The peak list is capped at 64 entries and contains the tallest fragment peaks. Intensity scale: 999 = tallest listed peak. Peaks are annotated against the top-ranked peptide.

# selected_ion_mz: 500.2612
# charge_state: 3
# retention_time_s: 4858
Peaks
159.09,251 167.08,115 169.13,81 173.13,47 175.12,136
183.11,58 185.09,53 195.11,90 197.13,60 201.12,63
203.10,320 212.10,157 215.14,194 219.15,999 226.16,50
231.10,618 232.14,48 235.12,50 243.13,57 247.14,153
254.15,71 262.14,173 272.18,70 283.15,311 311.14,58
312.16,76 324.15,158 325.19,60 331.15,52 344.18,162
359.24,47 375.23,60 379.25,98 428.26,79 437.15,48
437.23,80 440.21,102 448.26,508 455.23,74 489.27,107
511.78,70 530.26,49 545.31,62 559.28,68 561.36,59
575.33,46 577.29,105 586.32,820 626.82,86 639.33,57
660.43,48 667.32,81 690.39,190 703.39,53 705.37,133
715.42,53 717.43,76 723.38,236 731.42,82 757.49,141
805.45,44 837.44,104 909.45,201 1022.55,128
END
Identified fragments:
| m/z | ion |
|---|---|
| 262.14 | y2 |
| 375.23 | y3 |
| 489.27 | y4 |
| 586.32 | y5 |
| 723.38 | y6 |
| 909.45 | y7 |
| 455.23 | y7(2+) |
| 1022.55 | y8 |
| 511.78 | y8(2+) |
| 626.82 | y10(2+) |
| 247.14 | b2 |
| 705.37 | y6-H2O |
| 219.15 | a2 |
| 325.19 | internal PNI |
| 344.18 | internal TEI |
| 437.23 | internal IWH |
| 440.21 | internal PNID |
| 530.26 | internal TEIW |
| 159.09 | imm(W) |
Possible identities:
- FVTEIWHPNIDK	99%
Modified residues: none | Chemical formula: C71H103N17O19 | Calculated monoisotopic mass: 1497.7616 Da | Precursor error: +0.1 ppm | Share of listed intensity explained: 44% | Backbone bonds with an ion: 8 of 11 | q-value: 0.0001 | Protein match: E2 ubiquitin-conjugating enzyme (692982, Q2F5J7) | Protein positions: 74-85 | Observed mass: 1497.762 Da | Residues whose order the peaks leave open: F1-V2, T3-E4, D11-K12

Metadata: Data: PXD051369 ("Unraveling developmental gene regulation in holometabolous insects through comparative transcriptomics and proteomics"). The analysed material came from Bombyx mori. Sample details: material: whole animal; time: pupa, day 3 post-pupation; stage: pupa. Protease: trypsin. MS/MS on Orbitrap Exploris 480, fragmentation by HCD.